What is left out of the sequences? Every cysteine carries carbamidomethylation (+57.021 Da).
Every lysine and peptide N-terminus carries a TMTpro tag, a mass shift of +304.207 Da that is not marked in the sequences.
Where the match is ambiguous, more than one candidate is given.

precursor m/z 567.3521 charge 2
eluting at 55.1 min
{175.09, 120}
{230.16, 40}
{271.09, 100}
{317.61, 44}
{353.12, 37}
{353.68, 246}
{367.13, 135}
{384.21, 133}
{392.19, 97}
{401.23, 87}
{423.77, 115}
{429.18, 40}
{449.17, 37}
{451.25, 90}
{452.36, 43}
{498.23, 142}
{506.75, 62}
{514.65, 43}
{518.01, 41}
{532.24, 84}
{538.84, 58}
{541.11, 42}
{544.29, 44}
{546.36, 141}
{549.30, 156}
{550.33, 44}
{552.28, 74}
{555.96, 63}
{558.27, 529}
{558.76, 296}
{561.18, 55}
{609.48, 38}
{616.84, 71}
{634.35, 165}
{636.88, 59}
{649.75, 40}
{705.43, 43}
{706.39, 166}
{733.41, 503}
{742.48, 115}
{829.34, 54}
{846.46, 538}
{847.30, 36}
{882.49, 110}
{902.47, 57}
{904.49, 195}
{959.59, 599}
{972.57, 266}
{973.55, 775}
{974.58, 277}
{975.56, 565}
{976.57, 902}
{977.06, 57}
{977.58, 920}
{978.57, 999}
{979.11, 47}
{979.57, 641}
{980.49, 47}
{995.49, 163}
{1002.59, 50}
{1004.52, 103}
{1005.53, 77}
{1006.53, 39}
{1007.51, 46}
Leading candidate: SGNAVLLR (99%)
Mods: only the fixed ones; Calculated mass: 1132.6889 Da; Bond coverage: 6 of 7; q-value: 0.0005; Neutral mass: 1132.690 Da
Assigned peaks:
175.09	y1
271.09	y2-NH3
384.21	y3-NH3
392.19	b1
401.23	y3
449.17	b2
546.36	b3-NH3
558.27	precursor-H2O²⁺
634.35	b4
705.43	a5
733.41	b5
742.48	y7
846.46	b6
847.30	b6 iso1
959.59	b7

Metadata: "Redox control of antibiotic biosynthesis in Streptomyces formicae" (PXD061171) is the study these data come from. Sample origin: Streptomyces formicae. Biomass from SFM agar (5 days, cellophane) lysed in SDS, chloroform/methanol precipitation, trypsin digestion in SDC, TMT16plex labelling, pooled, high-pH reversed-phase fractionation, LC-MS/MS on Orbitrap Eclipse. Sample details: material: whole-cell biomass; medium: SFM agar; time: 5 days growth. The peptides come from proteins digested with trypsin. Instrument and fragmentation method: Orbitrap Eclipse, CID. MS2 resolution: low (0.5 m/z tolerance).